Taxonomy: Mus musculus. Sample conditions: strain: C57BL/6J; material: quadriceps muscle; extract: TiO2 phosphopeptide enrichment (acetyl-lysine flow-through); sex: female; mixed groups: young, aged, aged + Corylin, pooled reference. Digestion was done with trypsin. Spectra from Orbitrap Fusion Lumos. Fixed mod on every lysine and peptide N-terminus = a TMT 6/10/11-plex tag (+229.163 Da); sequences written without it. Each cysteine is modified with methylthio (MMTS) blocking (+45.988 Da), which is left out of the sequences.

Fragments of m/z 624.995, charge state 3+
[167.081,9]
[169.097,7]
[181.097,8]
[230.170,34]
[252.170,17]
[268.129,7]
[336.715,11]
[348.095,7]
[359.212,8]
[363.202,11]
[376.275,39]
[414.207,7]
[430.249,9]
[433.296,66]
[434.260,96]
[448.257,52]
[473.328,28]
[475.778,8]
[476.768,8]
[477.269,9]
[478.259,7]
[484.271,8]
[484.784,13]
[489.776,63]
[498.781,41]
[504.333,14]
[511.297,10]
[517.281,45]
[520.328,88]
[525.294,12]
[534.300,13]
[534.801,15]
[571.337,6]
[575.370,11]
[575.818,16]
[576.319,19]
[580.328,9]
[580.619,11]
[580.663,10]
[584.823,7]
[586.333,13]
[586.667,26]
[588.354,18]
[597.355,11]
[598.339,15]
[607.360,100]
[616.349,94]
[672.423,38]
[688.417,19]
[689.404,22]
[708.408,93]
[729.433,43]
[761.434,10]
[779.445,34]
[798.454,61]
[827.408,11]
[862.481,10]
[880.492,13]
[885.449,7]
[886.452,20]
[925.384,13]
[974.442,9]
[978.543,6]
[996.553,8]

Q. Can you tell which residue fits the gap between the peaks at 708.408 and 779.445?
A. The gap comes to 71.037. The residue that fits is alanine (A), residue mass 71.037.

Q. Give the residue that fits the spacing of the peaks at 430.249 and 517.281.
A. The peaks are 87.032 apart, matching serine (S) with residue mass 87.032.

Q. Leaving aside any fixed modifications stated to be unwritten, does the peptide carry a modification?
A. Yes, record phosphorylation on S6.

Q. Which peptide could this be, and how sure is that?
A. EASVLS(ph)PTATSSGK
How sure: 99%

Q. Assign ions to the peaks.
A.
| m/z | ion |
|---|---|
| 230.17 | cleaved tag |
| 359.21 | b1 |
| 376.28 | y1 |
| 430.25 | b2 |
| 433.30 | y2 |
| 517.28 | b3 |
| 520.33 | y3 |
| 580.33 | y10-H3PO4^2+ |
| 588.35 | a4 |
| 598.34 | b4-H2O |
| 607.36 | y4 |
| 616.35 | b4 |
| 708.41 | y5 |
| 729.43 | b5 |
| 761.43 | y6-H2O |
| 779.45 | y6 |
| 798.45 | b6-H3PO4 |
| 862.48 | y7-H2O |
| 880.49 | y7 |
| 996.55 | b8-H3PO4 |

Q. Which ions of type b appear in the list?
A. b1, b2, b3, b4 and b5.